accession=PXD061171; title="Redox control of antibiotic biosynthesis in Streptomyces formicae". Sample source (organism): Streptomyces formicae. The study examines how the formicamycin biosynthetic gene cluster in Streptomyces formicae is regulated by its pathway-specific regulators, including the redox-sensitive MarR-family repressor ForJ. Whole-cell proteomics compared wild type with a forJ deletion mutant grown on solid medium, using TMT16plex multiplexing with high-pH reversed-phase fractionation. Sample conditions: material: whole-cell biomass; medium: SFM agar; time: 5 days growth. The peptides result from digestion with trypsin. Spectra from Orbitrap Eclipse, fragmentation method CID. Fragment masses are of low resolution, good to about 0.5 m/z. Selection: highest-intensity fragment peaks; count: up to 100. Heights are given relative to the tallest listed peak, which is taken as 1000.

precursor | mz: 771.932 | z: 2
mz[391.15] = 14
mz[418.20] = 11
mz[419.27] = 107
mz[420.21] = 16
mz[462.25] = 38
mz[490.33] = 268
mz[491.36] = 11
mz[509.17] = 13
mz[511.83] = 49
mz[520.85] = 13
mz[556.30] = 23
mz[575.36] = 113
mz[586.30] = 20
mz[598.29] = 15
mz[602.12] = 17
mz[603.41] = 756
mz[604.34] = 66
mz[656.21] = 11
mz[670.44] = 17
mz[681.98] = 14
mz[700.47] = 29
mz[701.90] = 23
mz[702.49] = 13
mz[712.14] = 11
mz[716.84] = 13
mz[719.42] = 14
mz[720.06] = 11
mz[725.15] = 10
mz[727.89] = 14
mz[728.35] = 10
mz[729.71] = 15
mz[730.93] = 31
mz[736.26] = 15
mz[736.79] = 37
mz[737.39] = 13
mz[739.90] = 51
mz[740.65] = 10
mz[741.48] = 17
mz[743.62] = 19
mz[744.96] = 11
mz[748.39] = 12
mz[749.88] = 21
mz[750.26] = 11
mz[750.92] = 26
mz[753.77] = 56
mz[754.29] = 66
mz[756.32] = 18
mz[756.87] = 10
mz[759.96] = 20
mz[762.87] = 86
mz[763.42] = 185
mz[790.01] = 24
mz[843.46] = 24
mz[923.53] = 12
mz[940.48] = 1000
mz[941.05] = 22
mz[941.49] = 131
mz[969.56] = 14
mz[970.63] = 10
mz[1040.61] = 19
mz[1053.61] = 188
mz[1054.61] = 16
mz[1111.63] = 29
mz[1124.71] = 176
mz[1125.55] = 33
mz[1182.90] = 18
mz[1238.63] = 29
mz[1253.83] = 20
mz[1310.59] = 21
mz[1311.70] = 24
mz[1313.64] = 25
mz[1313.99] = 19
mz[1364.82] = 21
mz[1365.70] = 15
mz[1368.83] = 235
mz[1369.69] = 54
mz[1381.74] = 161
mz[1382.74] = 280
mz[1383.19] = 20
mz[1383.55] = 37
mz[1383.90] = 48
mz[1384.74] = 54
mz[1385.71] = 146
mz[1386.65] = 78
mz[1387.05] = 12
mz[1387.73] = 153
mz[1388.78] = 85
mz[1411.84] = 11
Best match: [TMTpro]-NALPAPTAAAADR (prob. 0.99)
Backbone bonds with an ion: 6 of 12
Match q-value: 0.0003
Protein: Siderophore biosynthesis non-ribosomal peptide synthetase modules, Bacillibactin synthetase component F (KY5_0303c, A0A291Q0R2)
Protein positions: 960-972
Taxon: Streptomyces formicae
Order taken from the database: A5-A9, A10-D12
Peaks accounted for: b1 419.27 | b1 iso1 420.21 | b2 490.33 | b2 iso1 491.36 | y6-18 556.30 | a3 575.36 | b3-17 586.30 | b3 603.41 | b3 iso1 604.34 | b4 700.47 | p-18^2+ 762.87 | y9 843.46 | y10 940.48 | y11 1053.61 | y11 iso1 1054.61 | b9 1111.63 | y12 1124.71 | y12 iso1 1125.55 | b12 1368.83 | b12 iso1 1369.69